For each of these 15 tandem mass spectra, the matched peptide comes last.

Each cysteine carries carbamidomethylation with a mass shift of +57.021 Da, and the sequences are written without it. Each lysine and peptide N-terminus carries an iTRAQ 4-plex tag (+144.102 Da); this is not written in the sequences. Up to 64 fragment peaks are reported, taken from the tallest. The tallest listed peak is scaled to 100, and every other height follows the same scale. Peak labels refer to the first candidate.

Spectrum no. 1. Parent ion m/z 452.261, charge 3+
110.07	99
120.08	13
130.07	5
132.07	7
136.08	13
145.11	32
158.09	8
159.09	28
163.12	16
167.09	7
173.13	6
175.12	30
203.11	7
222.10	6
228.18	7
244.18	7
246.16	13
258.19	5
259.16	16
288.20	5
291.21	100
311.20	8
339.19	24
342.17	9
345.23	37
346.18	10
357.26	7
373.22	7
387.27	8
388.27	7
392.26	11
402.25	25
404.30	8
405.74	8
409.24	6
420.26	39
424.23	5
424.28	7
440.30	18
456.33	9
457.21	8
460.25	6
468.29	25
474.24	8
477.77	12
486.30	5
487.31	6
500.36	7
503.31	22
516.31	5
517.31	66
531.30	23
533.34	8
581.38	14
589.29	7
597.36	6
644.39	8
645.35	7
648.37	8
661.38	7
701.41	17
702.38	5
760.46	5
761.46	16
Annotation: 291.21 y1 | 110.07 imm. H | 517.31 y3 | 420.26 y2 | 345.23 b2 | 145.11 cleaved tag | 159.09 imm. W | 402.25 y2-H2O | 531.30 b3 | 503.31 a3 | 701.41 b5 | 259.16 y3 2+ | 246.16 b1 | 644.39 b4
First choice: TVWLGHPEK
How sure: 0.99
Mods: only the fixed ones
Backbone bonds with an ion: 8 of 8
Species: Mus musculus

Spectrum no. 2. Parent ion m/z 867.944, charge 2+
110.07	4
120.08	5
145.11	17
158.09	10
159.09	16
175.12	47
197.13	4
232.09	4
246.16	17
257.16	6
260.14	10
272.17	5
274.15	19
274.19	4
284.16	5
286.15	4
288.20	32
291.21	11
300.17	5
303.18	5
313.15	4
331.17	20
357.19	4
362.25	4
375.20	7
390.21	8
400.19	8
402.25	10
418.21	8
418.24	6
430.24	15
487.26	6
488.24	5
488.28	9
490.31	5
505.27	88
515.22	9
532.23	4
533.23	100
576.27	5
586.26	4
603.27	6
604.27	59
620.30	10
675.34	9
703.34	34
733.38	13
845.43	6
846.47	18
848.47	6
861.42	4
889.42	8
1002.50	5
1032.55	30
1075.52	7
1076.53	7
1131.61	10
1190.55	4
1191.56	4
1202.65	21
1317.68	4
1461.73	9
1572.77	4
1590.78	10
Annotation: 533.23 b4 | 505.27 y5 | 604.27 b5 | 175.12 y1 | 703.34 b6 | 1032.55 y9 | 1202.65 y11 | 331.17 b2 | 274.15 b1 | 846.47 y8 | 145.11 cleaved tag | 246.16 a1 | 159.09 imm. W | 733.38 y7 | 158.09 y1-NH3 | 1131.61 y10 | 620.30 y6 | 675.34 a6 | 1461.73 y14 | 515.22 b4-H2O | 418.21 b3 | 390.21 a3 | 400.19 b3-H2O | 889.42 b7 | 257.16 y2-NH3 | 418.24 y4 | 603.27 y6-NH3 | 487.26 y5-H2O | 303.18 a2 | 576.27 a5 | 1002.50 b8 | 272.17 internal-WL-CO | 488.24 y5-NH3 | 300.17 internal-WL | 357.19 internal-AVW | 586.26 b5-H2O | 274.19 y2 | 861.42 a7 | 232.09 internal-SGS | 286.15 internal-VW | 1317.68 y12
First choice: EGSDAVWLLDSGSVR
How sure: 0.99
Mods: only the fixed ones
Backbone bonds with an ion: 13 of 14
Species: Mus musculus

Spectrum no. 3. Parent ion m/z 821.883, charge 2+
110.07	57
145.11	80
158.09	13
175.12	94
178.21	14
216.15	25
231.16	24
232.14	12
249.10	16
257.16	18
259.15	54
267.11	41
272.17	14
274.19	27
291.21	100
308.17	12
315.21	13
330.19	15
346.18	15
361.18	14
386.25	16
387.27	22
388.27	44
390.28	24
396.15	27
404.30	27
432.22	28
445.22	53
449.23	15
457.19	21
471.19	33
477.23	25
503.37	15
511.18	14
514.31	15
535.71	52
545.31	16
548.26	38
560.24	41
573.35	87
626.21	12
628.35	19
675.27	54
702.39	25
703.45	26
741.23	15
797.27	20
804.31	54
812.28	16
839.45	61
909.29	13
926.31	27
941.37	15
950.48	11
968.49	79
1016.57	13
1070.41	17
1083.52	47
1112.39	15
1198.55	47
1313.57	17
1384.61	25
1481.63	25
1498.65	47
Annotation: 175.12 y1 | 573.35 y4 | 145.11 cleaved tag | 968.49 y7 | 839.45 y6 | 110.07 imm. H | 259.15 b1 | 804.31 b6 | 675.27 b5 | 445.22 b3 | 535.71 b8 2+ | 1083.52 y8 | 1198.55 y9 | 560.24 b4 | 267.11 internal-EH | 471.19 b7 2+ | 274.19 y2 | 396.15 internal-EHE | 1384.61 y11 | 702.39 y5 | 231.16 a1 | 387.27 y3 | 257.16 y2-NH3 | 1070.41 b8 | 1313.57 y10 | 249.10 internal-EH-H2O | 941.37 b7 | 330.19 b2 | 511.18 internal-DEHE | 158.09 y1-NH3 | 950.48 y7-H2O
First choice: NADDDEHEWIVR
How sure: 0.99
Mods: only the fixed ones
Backbone bonds with an ion: 11 of 11
Species: Mus musculus

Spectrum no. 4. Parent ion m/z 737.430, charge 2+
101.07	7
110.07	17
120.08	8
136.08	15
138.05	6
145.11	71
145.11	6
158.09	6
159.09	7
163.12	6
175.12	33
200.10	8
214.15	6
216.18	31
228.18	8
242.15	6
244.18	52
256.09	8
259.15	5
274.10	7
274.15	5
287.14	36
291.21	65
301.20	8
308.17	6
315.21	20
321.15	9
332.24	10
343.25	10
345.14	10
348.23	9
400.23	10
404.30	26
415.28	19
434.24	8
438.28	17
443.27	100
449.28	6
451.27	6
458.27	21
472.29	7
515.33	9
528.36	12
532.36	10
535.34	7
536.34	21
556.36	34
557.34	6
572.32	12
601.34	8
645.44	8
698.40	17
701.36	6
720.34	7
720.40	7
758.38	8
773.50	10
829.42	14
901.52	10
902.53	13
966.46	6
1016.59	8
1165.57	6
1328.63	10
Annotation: 145.11 cleaved tag | 291.21 y1 | 244.18 b1 | 216.18 a1 | 404.30 y2 | 458.27 b3 | 829.42 b7 | 902.53 y7 | 572.32 b4 | 773.50 y6 | 343.25 b2 | 532.36 y3 | 515.33 y3-NH3 | 1016.59 y8 | 645.44 y4 | 758.38 b6 | 101.07 imm. Q | 242.15 internal-GAL | 701.36 b5
First choice: VVDNEGALQLK
How sure: 0.99
Mods: only the fixed ones
Backbone bonds with an ion: 10 of 10
Species: Mus musculus

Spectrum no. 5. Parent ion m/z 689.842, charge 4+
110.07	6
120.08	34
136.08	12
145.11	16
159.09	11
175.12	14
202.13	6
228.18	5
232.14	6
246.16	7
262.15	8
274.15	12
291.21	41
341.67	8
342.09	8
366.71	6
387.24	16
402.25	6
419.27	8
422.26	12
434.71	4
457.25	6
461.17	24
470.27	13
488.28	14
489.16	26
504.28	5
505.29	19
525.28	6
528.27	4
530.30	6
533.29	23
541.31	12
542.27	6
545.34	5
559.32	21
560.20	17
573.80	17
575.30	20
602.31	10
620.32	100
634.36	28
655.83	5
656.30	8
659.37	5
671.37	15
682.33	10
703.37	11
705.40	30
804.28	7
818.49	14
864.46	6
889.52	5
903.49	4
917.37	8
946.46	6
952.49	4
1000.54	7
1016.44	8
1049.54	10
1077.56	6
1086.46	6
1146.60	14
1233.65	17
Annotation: 145.11 cleaved tag | 175.12 y1 | 703.37 b6 | 262.15 y2 | 246.16 b1 | 1000.54 y9 | 110.07 imm. H | 946.46 b9 | 542.27 b10 2+ | 504.28 y4 | 655.83 b12 2+ | 903.49 y8
First choice: TTSPATDAGHVQETSEPSLQALESR
How sure: 0.90
Mods: only the fixed ones
Backbone bonds with an ion: 10 of 24
Species: Mus musculus

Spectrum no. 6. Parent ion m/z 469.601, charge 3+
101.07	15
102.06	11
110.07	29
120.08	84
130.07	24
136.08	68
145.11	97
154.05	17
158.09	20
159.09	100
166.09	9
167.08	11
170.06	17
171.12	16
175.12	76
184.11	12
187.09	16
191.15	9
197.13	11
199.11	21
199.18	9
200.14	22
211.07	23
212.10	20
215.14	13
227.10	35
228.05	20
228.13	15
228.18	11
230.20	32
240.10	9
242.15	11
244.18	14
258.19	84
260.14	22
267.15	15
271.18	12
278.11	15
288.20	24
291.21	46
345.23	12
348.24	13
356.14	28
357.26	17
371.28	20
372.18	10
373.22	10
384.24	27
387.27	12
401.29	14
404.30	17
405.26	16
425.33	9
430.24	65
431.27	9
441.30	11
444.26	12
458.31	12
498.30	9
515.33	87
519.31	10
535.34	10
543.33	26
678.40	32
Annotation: 159.09 imm. W | 145.11 cleaved tag | 515.33 y4 | 175.12 y1 | 136.08 imm. Y | 430.24 b3 | 678.40 y5 | 543.33 b4 | 288.20 y2 | 260.14 b1 | 158.09 y1-NH3 | 401.29 y3 | 345.23 a2 | 271.18 y2-NH3 | 373.22 b2 | 498.30 y4-NH3
First choice: DIGIWYNILR
How sure: 0.99
Mods: only the fixed ones
Backbone bonds with an ion: 9 of 9
Species: Mus musculus

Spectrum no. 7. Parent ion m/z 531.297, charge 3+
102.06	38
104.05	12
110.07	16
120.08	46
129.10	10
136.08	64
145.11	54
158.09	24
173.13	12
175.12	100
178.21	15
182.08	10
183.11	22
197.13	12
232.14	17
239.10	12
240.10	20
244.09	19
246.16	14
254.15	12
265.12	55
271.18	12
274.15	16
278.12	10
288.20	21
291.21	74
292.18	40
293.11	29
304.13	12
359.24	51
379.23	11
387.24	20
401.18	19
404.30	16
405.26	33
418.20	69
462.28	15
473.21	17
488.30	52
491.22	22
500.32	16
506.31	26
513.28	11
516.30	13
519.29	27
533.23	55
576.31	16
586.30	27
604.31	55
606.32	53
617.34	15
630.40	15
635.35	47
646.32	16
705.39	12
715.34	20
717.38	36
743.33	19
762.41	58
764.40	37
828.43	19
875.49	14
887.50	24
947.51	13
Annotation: 175.12 y1 | 762.41 y8 | 604.31 b5 | 145.11 cleaved tag | 606.32 y6 | 717.38 b6 | 586.30 b5-H2O | 519.29 y5 | 158.09 y1-NH3 | 887.50 b8 | 491.22 b4 | 232.14 b1 | 473.21 b4-H2O | 576.31 a5 | 875.49 y9 | 705.39 y7
First choice: SDGSLLLGVSSLSGR
How sure: 0.99
Mods: only the fixed ones
Backbone bonds with an ion: 9 of 14
Species: Mus musculus

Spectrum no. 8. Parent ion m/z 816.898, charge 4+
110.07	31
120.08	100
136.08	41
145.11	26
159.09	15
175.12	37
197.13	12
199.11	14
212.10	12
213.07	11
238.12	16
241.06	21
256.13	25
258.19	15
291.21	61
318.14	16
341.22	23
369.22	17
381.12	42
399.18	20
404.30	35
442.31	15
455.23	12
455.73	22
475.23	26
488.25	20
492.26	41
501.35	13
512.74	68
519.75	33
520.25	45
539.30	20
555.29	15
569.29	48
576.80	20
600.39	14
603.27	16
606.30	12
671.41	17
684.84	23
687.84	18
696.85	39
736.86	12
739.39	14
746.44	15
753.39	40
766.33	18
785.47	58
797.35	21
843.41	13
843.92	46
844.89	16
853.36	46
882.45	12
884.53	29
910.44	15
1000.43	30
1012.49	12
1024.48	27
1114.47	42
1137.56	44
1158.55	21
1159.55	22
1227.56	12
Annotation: 120.08 imm. F | 853.36 y7 | 1114.47 y9 | 492.26 y4 | 136.08 imm. Y | 175.12 y1 | 110.07 imm. H | 1000.43 y8 | 145.11 cleaved tag | 475.23 y4-NH3 | 256.13 internal-PTG | 341.22 internal-INI | 488.25 b3 | 687.84 b12-NH3 2+ | 766.33 y6 | 369.22 internal-IPTG | 238.12 y4-NH3 2+ | 318.14 internal-PGY | 606.30 y5 | 455.23 b7 2+ | 1227.56 y10
First choice: DLDNGHINIPTGILFGSEINFSCNPGYR
How sure: 0.90
Mods: only the fixed ones
Backbone bonds with an ion: 10 of 27

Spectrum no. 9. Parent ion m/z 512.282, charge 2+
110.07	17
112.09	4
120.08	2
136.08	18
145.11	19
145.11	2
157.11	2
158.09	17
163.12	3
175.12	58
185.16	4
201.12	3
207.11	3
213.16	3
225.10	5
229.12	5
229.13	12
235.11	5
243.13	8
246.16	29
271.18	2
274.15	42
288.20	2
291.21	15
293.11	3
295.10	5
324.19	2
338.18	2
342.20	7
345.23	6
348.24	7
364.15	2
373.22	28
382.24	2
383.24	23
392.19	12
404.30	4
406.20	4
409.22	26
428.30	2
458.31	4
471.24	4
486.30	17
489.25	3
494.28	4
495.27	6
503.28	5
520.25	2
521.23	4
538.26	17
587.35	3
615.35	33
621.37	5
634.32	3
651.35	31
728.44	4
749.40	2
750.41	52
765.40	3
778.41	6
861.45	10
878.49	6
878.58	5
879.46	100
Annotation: 175.12 y1 | 750.41 y6 | 274.15 b1 | 615.35 b4 | 651.35 y5 | 246.16 y2 | 373.22 b2 | 409.22 y3 | 145.11 cleaved tag | 136.08 imm. Y | 538.26 y4 | 486.30 b3 | 158.09 y1-NH3 | 229.13 y2-NH3 | 392.19 y3-NH3 | 243.13 internal-IE | 342.20 internal-VIE | 345.23 a2 | 778.41 b5 | 503.28 prec-H2O 2+ | 235.11 internal-YA | 458.31 a3 | 112.09 imm. R-NH3 | 521.23 y4-NH3 | 406.20 internal-IEY | 185.16 internal-VI-CO | 587.35 a4 | 634.32 y5-NH3 | 293.11 internal-EY | 207.11 internal-YA-CO | 213.16 internal-VI | 324.19 internal-VIE-H2O | 157.11 y1-H2O | 364.15 internal-EYA | 520.25 y4-H2O
First choice: EVIEYAR
How sure: 0.99
Mods: only the fixed ones
Backbone bonds with an ion: 6 of 6
Species: Mus musculus

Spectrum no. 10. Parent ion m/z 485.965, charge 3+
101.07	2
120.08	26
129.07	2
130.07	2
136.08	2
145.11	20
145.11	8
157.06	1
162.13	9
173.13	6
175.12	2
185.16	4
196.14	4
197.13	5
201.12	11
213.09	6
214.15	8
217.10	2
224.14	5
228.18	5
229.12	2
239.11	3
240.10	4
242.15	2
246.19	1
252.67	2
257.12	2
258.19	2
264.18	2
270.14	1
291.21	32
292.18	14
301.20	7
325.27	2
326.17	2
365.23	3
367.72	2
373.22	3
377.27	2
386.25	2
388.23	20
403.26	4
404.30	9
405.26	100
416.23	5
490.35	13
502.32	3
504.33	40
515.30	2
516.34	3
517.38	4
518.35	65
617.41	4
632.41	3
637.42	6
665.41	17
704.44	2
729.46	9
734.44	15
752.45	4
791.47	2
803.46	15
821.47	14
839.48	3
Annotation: 405.26 b2 | 518.35 b3 | 504.33 y3 | 291.21 y1 | 120.08 imm. F | 145.11 cleaved tag | 388.23 y2-NH3 | 665.41 b4 | 734.44 b5-H2O | 821.47 b6-H2O | 292.18 b1 | 490.35 a3 | 201.12 internal-SL | 637.42 a4 | 173.13 internal-SL-CO | 752.45 b5 | 617.41 y4 | 839.48 b6 | 377.27 a2 | 252.67 y3 2+ | 704.44 y5 | 264.18 a1
First choice: FLLFSSLVNK
How sure: 0.99
Mods: only the fixed ones
Backbone bonds with an ion: 8 of 9
Species: Mus musculus

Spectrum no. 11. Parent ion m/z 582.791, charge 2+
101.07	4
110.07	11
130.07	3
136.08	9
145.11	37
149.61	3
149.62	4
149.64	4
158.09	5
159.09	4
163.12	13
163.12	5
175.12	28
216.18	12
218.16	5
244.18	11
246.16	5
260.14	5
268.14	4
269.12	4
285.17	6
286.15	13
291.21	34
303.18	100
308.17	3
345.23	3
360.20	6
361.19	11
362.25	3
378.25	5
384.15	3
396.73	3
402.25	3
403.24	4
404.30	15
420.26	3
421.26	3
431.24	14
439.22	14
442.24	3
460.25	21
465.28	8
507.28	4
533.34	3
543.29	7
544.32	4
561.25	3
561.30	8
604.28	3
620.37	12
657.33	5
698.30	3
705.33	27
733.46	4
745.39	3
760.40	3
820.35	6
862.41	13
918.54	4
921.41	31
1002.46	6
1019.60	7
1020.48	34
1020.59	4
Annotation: 303.18 y2 | 145.11 cleaved tag | 921.41 y7 | 175.12 y1 | 705.33 y5 | 460.25 b3 | 862.41 b6 | 286.15 y2-NH3 | 216.18 a1 | 244.18 b1 | 561.30 b4 | 543.29 b4-H2O | 285.17 y2-H2O | 820.35 y6 | 158.09 y1-NH3 | 159.09 imm. W | 101.07 imm. Q | 345.23 b2 | 442.24 b3-H2O | 604.28 y4
First choice: VTDTWDQR
How sure: 0.99
Mods: only the fixed ones
Backbone bonds with an ion: 6 of 7
Species: Mus musculus

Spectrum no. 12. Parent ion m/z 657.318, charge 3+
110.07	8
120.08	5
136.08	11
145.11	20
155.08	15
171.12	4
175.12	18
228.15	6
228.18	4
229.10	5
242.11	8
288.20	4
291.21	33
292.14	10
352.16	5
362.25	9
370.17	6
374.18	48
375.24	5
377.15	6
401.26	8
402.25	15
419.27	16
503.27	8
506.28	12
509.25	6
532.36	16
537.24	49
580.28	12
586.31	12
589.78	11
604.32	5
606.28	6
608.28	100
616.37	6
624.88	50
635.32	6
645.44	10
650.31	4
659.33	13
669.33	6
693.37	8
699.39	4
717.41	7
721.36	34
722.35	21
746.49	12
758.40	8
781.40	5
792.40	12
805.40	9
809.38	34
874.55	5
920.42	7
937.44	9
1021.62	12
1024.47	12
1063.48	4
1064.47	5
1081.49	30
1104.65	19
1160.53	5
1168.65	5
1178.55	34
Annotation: 608.28 b5 | 537.24 b4 | 374.18 b3 | 809.38 y7 | 1178.55 y11 | 721.36 b6 | 1081.49 y10 | 722.35 y6 | 145.11 cleaved tag | 175.12 y1 | 155.08 internal-PG | 506.28 y4 | 1024.47 y9 | 792.40 b7 | 580.28 a5 | 589.78 y11 2+ | 136.08 imm. Y | 937.44 y8 | 693.37 a6 | 242.11 internal-PGS | 920.42 y8-NH3 | 635.32 y5 | 370.17 internal-PGSQ | 509.25 a4 | 375.24 y3 | 1160.53 y11-H2O | 1064.47 y10-NH3 | 288.20 y2 | 1063.48 y10-H2O
First choice: GGDYALAPGSQSSEMSLR
How sure: 0.99
Mods: only the fixed ones
Backbone bonds with an ion: 15 of 17

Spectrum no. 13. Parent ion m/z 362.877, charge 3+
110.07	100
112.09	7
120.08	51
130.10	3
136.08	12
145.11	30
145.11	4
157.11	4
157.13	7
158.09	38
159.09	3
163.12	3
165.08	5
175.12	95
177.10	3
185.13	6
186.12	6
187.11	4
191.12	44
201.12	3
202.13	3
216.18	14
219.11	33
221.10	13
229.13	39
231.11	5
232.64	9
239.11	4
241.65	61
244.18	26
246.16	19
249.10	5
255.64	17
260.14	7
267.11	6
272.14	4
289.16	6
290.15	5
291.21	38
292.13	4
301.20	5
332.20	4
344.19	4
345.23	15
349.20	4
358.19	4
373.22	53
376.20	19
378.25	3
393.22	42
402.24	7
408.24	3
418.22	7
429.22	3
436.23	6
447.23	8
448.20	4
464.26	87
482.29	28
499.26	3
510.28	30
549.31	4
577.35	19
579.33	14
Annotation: 110.07 imm. H | 175.12 y1 | 464.26 y4 | 373.22 b2 | 120.08 imm. F | 191.12 internal-AF-CO | 393.22 y3 | 229.13 y2-NH3 | 158.09 y1-NH3 | 219.11 internal-AF | 145.11 cleaved tag | 510.28 b3 | 482.29 a3 | 244.18 b1 | 577.35 y5 | 246.16 y2 | 376.20 y3-NH3 | 255.64 b3 2+ | 345.23 a2 | 216.18 a1 | 447.23 y4-NH3 | 157.13 internal-LA-CO | 112.09 imm. R-NH3 | 185.13 internal-LA | 267.11 internal-EH | 290.15 internal-AFA | 249.10 internal-EH-H2O | 157.11 y1-H2O | 239.11 internal-EH-CO | 332.20 internal-LAF
First choice: VEHLAFAR
How sure: 0.99
Mods: only the fixed ones
Backbone bonds with an ion: 7 of 7
Species: Mus musculus

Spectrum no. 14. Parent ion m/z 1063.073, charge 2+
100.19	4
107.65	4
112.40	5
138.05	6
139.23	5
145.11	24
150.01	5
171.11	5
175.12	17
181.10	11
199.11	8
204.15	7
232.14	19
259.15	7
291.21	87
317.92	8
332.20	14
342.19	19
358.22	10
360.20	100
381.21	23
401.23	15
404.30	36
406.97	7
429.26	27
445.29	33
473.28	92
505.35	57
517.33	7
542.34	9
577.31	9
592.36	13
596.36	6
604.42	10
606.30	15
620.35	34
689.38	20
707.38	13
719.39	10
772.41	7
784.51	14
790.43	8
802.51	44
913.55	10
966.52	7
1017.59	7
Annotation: 360.20 b2 | 473.28 b3 | 291.21 y1 | 505.35 y3 | 802.51 y6 | 404.30 y2 | 620.35 b4 | 445.29 a3 | 145.11 cleaved tag | 689.38 b5-H2O | 342.19 b2-H2O | 232.14 b1 | 332.20 a2 | 784.51 y6-H2O | 592.36 a4 | 707.38 b5 | 181.10 internal-PT-H2O | 604.42 y4 | 913.55 y7-NH3 | 199.11 internal-PT | 204.15 a1 | 171.11 internal-PT-CO
First choice: SQIFSTASDNQPTVTIK
How sure: 0.99
Mods: only the fixed ones
Backbone bonds with an ion: 10 of 16
Species: Mus musculus

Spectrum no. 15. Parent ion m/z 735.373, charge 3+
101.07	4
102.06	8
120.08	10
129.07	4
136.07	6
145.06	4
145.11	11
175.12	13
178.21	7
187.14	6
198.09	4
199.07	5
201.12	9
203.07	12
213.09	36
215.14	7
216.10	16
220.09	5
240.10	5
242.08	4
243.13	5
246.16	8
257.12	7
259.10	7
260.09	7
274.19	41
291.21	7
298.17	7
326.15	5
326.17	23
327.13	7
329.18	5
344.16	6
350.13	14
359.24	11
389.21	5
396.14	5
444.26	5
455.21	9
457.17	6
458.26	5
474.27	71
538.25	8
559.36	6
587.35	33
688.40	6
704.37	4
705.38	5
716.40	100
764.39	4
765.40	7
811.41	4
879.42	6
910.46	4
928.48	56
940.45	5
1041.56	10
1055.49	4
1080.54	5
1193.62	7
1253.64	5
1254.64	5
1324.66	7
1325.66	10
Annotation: 716.40 b5 | 474.27 b3 | 928.48 b7 | 213.09 internal-PD | 587.35 b4 | 326.17 internal-PDI | 216.10 internal-SQ | 203.07 y2-NH3 | 145.11 cleaved tag | 359.24 b2 | 1041.56 b8 | 455.21 internal-DIEP | 201.12 internal-LS | 102.06 imm. E | 246.16 b1 | 215.14 internal-TL | 259.10 y3-H2O | 260.09 y3-NH3 | 257.12 internal-QQ | 344.16 internal-SQQ | 187.14 internal-TL-CO | 559.36 a4 | 688.40 a5 | 1254.64 b10-H2O iso1 | 1253.64 b10-H2O | 220.09 y2 | 243.13 internal-IE | 329.18 internal-LSQ | 101.07 imm. Q | 198.09 internal-SQ-H2O | 145.06 internal-SG | 910.46 b7-H2O
First choice: TIDIEPDIETLLSQQSGNS
How sure: 0.90
Mods: only the fixed ones
Backbone bonds with an ion: 8 of 18
Species: Mus musculus

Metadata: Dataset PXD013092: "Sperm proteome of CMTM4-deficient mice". In terms of species, the sample is from Mus musculus. The protease used was trypsin. The data come from Q Exactive.